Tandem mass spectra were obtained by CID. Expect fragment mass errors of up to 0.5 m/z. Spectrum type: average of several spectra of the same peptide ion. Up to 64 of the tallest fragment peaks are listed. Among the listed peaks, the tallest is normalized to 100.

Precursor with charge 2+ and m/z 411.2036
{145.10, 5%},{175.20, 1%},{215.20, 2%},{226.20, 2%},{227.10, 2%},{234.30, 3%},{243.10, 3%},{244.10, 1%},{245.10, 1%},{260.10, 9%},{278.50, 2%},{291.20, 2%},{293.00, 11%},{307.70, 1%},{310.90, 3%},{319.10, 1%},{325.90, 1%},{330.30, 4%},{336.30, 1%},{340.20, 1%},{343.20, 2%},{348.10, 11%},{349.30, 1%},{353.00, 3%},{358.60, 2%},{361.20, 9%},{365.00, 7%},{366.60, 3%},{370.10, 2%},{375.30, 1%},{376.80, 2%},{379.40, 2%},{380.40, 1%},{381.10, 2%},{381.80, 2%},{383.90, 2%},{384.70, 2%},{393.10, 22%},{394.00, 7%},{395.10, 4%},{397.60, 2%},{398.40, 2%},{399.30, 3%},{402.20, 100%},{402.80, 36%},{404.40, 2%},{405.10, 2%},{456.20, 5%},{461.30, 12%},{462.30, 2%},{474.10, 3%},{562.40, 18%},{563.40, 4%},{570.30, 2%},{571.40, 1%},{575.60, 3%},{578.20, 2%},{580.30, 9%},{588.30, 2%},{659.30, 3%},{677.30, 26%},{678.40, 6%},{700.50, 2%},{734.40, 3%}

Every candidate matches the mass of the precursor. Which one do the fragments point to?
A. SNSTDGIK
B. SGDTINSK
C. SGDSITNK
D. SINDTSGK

Option: B; peptide: SGDTINSK. Matches among the b and y ions: 4 for A, 11 for B, 5 for C and 3 for D.

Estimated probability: 99%
Peak annotations: 145.10 is b2, 234.30 is y2, 260.10 is b3, 348.10 is y3, 361.20 is b4, 402.20 is p-H2O^2+, 456.20 is b5-H2O, 461.30 is y4, 462.30 is y4 M+1, 474.10 is b5, 562.40 is y5, 563.40 is y5 M+1, 659.30 is y6-H2O, 677.30 is y6, 678.40 is y6 M+1, 734.40 is y7